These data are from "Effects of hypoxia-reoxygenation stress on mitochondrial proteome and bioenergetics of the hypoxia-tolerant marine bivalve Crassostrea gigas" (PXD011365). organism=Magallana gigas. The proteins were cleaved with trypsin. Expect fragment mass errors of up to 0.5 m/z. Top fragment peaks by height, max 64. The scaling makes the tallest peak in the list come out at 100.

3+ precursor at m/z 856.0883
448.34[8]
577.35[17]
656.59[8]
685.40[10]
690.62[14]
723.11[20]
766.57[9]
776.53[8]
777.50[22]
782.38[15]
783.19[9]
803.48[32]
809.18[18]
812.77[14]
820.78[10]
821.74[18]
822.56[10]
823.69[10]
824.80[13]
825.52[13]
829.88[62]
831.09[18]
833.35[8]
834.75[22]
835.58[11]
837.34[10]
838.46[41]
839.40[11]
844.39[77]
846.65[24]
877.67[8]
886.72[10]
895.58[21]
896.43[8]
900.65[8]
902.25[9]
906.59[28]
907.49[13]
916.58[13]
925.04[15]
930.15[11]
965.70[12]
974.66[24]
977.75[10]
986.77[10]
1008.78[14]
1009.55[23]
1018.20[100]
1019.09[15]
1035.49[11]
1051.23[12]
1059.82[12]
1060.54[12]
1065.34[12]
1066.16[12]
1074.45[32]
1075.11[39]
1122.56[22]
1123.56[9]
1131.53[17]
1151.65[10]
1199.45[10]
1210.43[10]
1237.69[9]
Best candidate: FGTLLSVQHTSGTDSEESIETVTK
Probability correct: 99%
Modifications: none; Formula: C109H176N28O43; Calculated monoisotopic mass: 2565.2446 Da; Measured neutral mass: 2565.243 Da
Peak identities:
448.34[8] y4+
577.35[17] y5+
656.59[8] b13-H2O++
685.40[10] ?
690.62[14] ?
723.11[20] b14++
766.57[9] b15++
776.53[8] ?
777.50[22] y7+
782.38[15] ?
783.19[9] ?
803.48[32] ?
809.18[18] ?
812.77[14] ?
820.78[10] ?
821.74[18] ?
822.56[10] ?
823.69[10] ?
824.80[13] ?
825.52[13] ?
829.88[62] ?
831.09[18] ?
833.35[8] ?
834.75[22] ?
835.58[11] ?
837.34[10] ?
838.46[41] ?
839.40[11] ?
844.39[77] ?
846.65[24] ?
877.67[8] ?
886.72[10] ?
895.58[21] b17++
896.43[8] ?
900.65[8] ?
902.25[9] ?
906.59[28] y8+
907.49[13] y8+ isotope
916.58[13] ?
925.04[15] y17++
930.15[11] b18-H2O++
965.70[12] ?
974.66[24] y18++
977.75[10] ?
986.77[10] ?
1008.78[14] ?
1009.55[23] ?
1018.20[100] y19++
1019.09[15] ?
1035.49[11] y9+
1051.23[12] b20-H2O++
1059.82[12] ?
1060.54[12] ?
1065.34[12] ?
1066.16[12] ?
1074.45[32] y20++
1075.11[39] ?
1122.56[22] y10+
1123.56[9] y10+ isotope
1131.53[17] ?
1151.65[10] ?
1199.45[10] ?
1210.43[10] ?
1237.69[9] y11+